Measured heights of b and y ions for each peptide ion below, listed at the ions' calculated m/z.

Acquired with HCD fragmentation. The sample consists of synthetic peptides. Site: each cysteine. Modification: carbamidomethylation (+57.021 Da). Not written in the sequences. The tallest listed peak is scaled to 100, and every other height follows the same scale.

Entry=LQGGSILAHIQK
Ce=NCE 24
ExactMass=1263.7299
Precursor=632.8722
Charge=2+
(147.11 10) = y1,(242.15 61) = b2,(275.17 7) = y2,(299.17 7) = b3,(388.26 5) = y3,(443.22 4) = b5,
(512.30 13) = y10^2,(525.31 13) = y4,(556.31 3) = b6,(559.82 3) = b11^2,(576.33 22) = y11^2,(596.35 16) = y5,
(709.44 13) = y6,(822.52 8) = y7,(877.49 5) = b9,(909.55 4) = y8,(966.57 9) = y9,(990.57 6) = b10,
(1023.59 100) = y10,(1118.63 7) = b11

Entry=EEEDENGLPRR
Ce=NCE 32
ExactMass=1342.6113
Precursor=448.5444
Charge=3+
(175.12 40) = y1,(214.64 10) = y3^2,(259.09 5) = b2,(271.18 4) = y4^2,(299.69 24) = y5^2,(356.71 50) = y6^2,
(421.24 89) = y7^2,(428.27 11) = y3,(478.75 100) = y8^2,(543.27 90) = y9^2,(607.79 13) = y10^2,(712.42 2) = y6

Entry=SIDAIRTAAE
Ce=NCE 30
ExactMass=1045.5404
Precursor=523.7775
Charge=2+
(148.06 30) = y1,(201.12 24) = b2,(219.10 13) = y2,(316.15 12) = b3,(387.19 4) = b4,(480.26 1) = y9^2,
(547.28 14) = y5,(656.37 3) = b6,(660.37 13) = y6,(731.40 19) = y7,(757.42 2) = b7,(828.46 10) = b8,
(846.43 100) = y8,(899.49 9) = b9

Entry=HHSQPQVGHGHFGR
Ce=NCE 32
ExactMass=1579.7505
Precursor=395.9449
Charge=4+
(138.07 11) = b2^2,(175.12 15) = y1,(181.58 4) = b3^2,(232.14 19) = y2,(237.45 2) = y6^3,(245.61 13) = b4^2,
(258.64 11) = y4^2,(275.13 95) = b2,(287.15 9) = y5^2,(294.14 9) = b5^2,(355.68 42) = y6^2,(362.16 15) = b3,
(364.52 11) = y10^3,(379.21 45) = y3,(384.19 42) = y7^2,(433.72 34) = y8^2,(490.22 37) = b4,(497.75 4) = y9^2,
(516.27 34) = y4,(546.28 13) = y10^2,(573.29 100) = y5,(587.27 2) = b5,(601.78 2) = b11^2,(710.35 12) = y6,
(715.33 4) = b6,(767.37 37) = y7,(866.44 18) = y8,(994.50 4) = y9

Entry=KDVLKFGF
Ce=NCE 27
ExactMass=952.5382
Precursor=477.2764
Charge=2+
(166.09 29) = y1,(223.11 32) = y2,(244.13 22) = b2,(343.20 15) = b3,(366.23 7) = b6^2,(370.18 17) = y3,
(394.74 11) = b7^2,(456.28 32) = b4,(498.27 50) = y4,(584.38 17) = b5,(611.36 46) = y5,(710.42 57) = y6,
(731.45 11) = b6,(788.47 7) = b7,(825.45 100) = y7

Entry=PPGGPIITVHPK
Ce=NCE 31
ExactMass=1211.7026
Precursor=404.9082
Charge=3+
(147.11 4) = y1,(195.11 2) = b2,(244.17 45) = y2,(252.13 3) = b3,(291.17 4) = y5^2,(309.16 100) = b4,
(347.72 1) = y6^2,(381.22 26) = y3,(406.21 36) = b5,(480.29 13) = y4,(481.30 3) = y9^2,(519.29 93) = b6,
(581.34 59) = y5,(632.38 8) = b7,(694.42 18) = y6,(733.42 1) = b8

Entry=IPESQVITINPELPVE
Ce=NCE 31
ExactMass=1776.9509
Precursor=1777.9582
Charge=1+
(340.19 20) = b3,(344.18 25) = y3,(457.27 9) = y4,(555.28 24) = b5,(654.35 100) = b6,(683.36 12) = y6,
(767.43 39) = b7,(797.40 8) = y7,(868.48 32) = b8,(981.56 18) = b9,(1095.60 27) = b10,(1434.78 5) = b13

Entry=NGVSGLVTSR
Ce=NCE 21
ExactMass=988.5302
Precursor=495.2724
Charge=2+
(172.07 15) = b2,(262.15 2) = y2,(271.14 51) = b3,(358.17 6) = b4,(360.21 2) = y7^2,(363.20 8) = y3,
(409.74 2) = y8^2,(438.25 1) = y9^2,(462.27 14) = y4,(528.28 2) = b6,(575.35 4) = y5,(627.35 1) = b7,
(632.37 19) = y6,(719.40 100) = y7,(818.47 5) = y8,(875.49 2) = y9

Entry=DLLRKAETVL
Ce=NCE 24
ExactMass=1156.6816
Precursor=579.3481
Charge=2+
(132.10 4) = y1,(229.12 17) = b2,(231.17 9) = y2,(332.22 3) = y3,(342.20 3) = b3,(413.74 8) = b7^2,
(464.27 19) = b8^2,(465.29 4) = y8^2,(498.30 4) = b4,(513.80 100) = b9^2,(521.83 25) = y9^2,(626.40 4) = b5,
(660.39 2) = y6,(697.44 6) = b6,(826.48 19) = b7,(927.53 8) = b8,(929.58 2) = y8,(1026.59 2) = b9

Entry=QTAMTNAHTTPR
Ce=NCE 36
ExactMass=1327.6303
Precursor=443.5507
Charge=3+
(175.12 23) = y1,(230.11 3) = b2,(272.17 25) = y2,(306.17 36) = y5^2,(341.69 10) = y6^2,(373.22 24) = y3,
(398.71 16) = y7^2,(449.23 31) = y8^2,(474.27 100) = y4,(514.75 11) = y9^2,(550.27 3) = y10^2,(611.33 65) = y5,
(682.36 28) = y6,(796.41 26) = y7,(897.45 25) = y8,(1028.49 3) = y9

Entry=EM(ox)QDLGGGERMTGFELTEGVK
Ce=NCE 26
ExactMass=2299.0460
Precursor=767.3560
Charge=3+
(147.11 2) = y1,(277.09 7) = b2,(303.20 3) = y3,(432.25 1) = y4,(520.17 3) = b4,(533.29 4) = y5,
(646.38 4) = y6,(684.35 3) = y12^2,(748.87 3) = y13^2,(775.42 5) = y7,(777.39 8) = y14^2,(805.90 22) = y15^2,
(834.41 100) = y16^2,(890.95 29) = y17^2,(922.49 4) = y8,(948.46 26) = y18^2,(979.51 10) = y9,(1012.49 33) = y19^2,
(1080.56 4) = y10

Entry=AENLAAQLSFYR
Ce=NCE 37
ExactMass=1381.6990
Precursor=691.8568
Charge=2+
(175.12 31) = y1,(201.09 71) = b2,(315.13 81) = b3,(338.18 13) = y2,(428.21 13) = b4,(485.25 13) = y3,
(499.25 5) = b5,(570.29 2) = b6,(572.28 33) = y4,(685.37 30) = y5,(813.43 34) = y6,(884.46 93) = y7,
(955.50 100) = y8,(1068.58 16) = y9,(1182.63 13) = y10

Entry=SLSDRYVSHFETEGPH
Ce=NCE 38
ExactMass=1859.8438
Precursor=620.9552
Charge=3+
(156.08 100) = y1,(201.12 16) = b2,(253.13 57) = y2,(288.16 2) = b3,(310.15 59) = y3,(403.18 2) = b4,
(439.19 13) = y4,(477.21 10) = y8^2,(520.73 3) = y9^2,(523.26 31) = b9^2,(540.24 32) = y5,(559.28 22) = b5,
(596.79 12) = b10^2,(661.31 22) = b11^2,(669.28 23) = y6,(711.84 7) = b12^2,(722.35 16) = b6,(729.84 2) = y12^2,
(776.36 2) = b13^2,(804.87 6) = b14^2,(816.35 31) = y7,(821.42 27) = b7,(830.87 7) = y14^2,(887.41 1) = y15^2,
(908.45 69) = b8,(953.41 4) = y8,(1040.44 3) = y9,(1045.51 22) = b9,(1139.51 1) = y10,(1192.57 2) = b10,
(1321.62 2) = b11